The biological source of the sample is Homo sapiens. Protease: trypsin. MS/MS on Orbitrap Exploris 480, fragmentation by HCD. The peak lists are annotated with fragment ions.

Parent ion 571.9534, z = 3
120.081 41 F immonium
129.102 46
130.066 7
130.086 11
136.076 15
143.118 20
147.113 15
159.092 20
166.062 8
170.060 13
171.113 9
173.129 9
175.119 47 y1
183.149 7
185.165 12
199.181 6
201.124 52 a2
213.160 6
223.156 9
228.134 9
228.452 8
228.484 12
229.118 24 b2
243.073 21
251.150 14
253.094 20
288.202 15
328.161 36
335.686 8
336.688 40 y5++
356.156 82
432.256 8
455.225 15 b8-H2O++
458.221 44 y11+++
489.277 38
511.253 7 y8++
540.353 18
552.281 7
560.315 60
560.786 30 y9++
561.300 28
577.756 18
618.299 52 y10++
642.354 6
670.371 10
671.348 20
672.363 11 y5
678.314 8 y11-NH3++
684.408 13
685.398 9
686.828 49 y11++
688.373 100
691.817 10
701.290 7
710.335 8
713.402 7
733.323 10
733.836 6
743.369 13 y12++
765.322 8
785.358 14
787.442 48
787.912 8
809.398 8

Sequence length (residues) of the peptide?
Its length is 14 residues.

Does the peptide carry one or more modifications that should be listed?
Modifications to report: none.

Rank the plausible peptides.
DLIHDVSFDFHGRR (almost certain, 99%)